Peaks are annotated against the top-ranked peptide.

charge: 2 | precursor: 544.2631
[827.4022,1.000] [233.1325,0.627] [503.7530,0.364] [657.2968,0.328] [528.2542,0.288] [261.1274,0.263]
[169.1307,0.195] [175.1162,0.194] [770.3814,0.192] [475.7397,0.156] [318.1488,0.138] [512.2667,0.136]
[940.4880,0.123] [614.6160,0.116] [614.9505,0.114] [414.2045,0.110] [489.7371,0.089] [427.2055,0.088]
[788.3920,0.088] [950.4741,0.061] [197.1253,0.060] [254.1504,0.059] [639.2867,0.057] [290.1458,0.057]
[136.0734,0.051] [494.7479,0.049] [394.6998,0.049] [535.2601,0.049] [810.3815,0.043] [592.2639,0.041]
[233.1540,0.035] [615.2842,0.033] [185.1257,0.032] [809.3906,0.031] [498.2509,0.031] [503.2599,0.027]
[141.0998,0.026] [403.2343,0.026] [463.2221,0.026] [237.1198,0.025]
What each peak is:
290.1458,y2
427.2055,y3
528.2542,y4
657.2968,y5
770.3814,y6
827.4022,y7
414.2045,y7(2+)
940.4880,y8
261.1274,b2
318.1488,b3
639.2867,y5-18
809.3906,y7-18
810.3815,y7-17
254.1504,b3-64
233.1325,a2
512.2667,precursor-64(2+)
535.2601,precursor-18(2+)
Potential peptides:
1) M[+15.9949]LGLETHDR: very high, 99%
Mods: oxidation on M1 | Elemental formula: C44H74N14O16S | Precursor mass error: -1.1 ppm | Intensity explained: 66% | Backbone bonds with an ion: 7 of 8 | Protein's organism: Homo sapiens | Measured neutral mass: 1086.512 Da | Stretches of unproven order: D8-R9

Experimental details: Derived from Homo sapiens. Fragmentation was carried out by HCD.